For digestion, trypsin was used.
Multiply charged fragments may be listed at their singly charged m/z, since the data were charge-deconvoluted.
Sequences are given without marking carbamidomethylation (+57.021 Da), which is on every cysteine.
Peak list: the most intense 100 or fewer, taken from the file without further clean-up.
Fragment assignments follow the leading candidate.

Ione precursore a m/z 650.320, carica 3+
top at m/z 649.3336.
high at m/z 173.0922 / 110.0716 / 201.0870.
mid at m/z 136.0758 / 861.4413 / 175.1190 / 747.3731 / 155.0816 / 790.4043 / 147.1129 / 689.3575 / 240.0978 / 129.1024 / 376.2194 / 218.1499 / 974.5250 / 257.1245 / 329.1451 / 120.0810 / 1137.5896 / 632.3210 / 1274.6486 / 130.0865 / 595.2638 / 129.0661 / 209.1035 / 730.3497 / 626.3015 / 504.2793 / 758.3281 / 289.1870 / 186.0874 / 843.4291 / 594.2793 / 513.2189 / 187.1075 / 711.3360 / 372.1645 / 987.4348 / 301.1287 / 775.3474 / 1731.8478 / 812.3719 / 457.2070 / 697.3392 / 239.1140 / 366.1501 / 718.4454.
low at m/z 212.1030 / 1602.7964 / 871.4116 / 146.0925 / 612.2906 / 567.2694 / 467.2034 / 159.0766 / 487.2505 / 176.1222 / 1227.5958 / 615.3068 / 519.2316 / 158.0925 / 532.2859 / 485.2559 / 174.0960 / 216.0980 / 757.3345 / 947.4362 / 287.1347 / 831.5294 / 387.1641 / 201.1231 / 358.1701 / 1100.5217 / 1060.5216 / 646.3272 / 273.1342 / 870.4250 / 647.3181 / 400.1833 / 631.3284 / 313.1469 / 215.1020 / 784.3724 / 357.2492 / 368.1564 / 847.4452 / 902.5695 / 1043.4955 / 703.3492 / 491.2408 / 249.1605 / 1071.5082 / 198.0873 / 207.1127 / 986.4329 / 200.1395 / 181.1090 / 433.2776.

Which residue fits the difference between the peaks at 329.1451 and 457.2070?
Spacing 128.0619 -> glutamine (Q), residue mass 128.0586.

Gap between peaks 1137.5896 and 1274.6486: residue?
The interval measures 137.0590 and matches histidine (H), residue mass 137.0589.

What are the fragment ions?
147.1129 = y1 +K, 218.1499 = y2 +A, 289.1870 = y3 +A, 376.2194 = y4 +S, 504.2793 = y5 +Q, 689.3575 = y7 +GQ, 790.4043 = y8 +T, 861.4413 = y9 +A, 974.5250 = y10 +L, 1137.5896 = y11 +Y, 1274.6486 = y12 +H, 201.0870 = b2 +AE, 329.1451 = b3 +Q, 457.2070 = b4 +Q, 812.3719 = b7 +FAH, 129.1024 = y1-H2O, 130.0865 = y1-NH3, 200.1395 = y2-H2O, 201.1231 = y2-NH3, 487.2505 = y5-NH3, 615.3068 = y6-NH3, 843.4291 = y9-H2O, 1602.7964 = y15-H2O, 1731.8478 = y16-NH3, 173.0922 = a2, 784.3724 = a7, 158.0925 = internal GQ-CO, 159.0766 = internal TG, 181.1090 = internal AH-CO, 186.0874 = internal GQ, 198.0873 = internal QS-H2O, 209.1035 = internal AH, 216.0980 = internal QS, 257.1245 = internal QQ, 273.1342 = internal HY-CO, 287.1347 = internal TGQ, 301.1287 = internal HY, 358.1701 = internal ATGQ, 372.1645 = internal AHY, 519.2316 = internal FAHY, 110.0716 = Imm-H, 120.0810 = Imm-F, 136.0758 = Imm-Y, 174.0960 = a2 iso1

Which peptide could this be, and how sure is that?
1) AEQQFAHYLATGQQSAAK, 0.99

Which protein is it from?
SFRICE_002868 (SFRICE_002868, A0A2H1V5Z2, Spodoptera frugiperda), residues 412 to 429 (shared; other genes: 2).

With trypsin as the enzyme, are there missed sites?
It has none.

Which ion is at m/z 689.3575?
What appears at m/z 689.3575 is y7, namely the last 7 residues (GQQSAAK), charge 1+.